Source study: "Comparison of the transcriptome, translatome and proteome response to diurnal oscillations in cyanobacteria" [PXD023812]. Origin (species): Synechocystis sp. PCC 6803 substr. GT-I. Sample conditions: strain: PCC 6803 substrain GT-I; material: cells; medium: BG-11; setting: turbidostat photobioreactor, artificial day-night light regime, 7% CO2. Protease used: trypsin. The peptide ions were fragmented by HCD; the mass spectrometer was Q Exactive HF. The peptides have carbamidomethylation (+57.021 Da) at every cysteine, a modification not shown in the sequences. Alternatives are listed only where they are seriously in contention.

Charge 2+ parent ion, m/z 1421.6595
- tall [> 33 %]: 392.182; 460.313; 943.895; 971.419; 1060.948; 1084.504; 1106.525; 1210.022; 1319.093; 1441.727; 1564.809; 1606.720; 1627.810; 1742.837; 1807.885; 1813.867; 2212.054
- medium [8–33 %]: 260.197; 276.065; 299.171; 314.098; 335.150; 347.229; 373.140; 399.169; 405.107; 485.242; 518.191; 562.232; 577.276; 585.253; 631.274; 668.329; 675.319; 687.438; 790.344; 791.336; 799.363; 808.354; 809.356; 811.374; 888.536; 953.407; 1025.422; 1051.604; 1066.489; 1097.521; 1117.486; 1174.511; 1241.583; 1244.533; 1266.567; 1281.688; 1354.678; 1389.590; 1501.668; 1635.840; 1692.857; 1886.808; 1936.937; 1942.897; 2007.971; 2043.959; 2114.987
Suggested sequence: LIDCEPATEADWCTEYSDLILSIK
Assignment confidence: high, 99%
Mods: only the fixed ones
Source protein: Gamma-glutamyl phosphate reductase 1 (proA1, P54902)
Position in protein: 299-322
Measured neutral mass: 2841.304 Da
Order not shown by the fragments: L1-E5, T14-E15, S17-I20, I23-K24
Labelled peaks: {"y(19)": 2212.05, "y(15)": 1813.87, "y(14)": 1742.84, "y(13)": 1627.81, "y(12)": 1441.73, "y(19)++": 1106.53, "y(4)": 460.31, "y(16)": 1942.90, "y(9)": 1051.60, "y(3)": 347.23, "internal IDCE": 518.19, "internal DCE": 405.11, "y(17)": 2043.96, "internal PATEAD": 585.25, "b(7)": 799.36, "y(11)": 1281.69, "b(5)": 631.27, "y(8)": 888.54, "y(2)": 260.20, "y(19)-H2O++": 1097.52, "y(18)": 2114.99}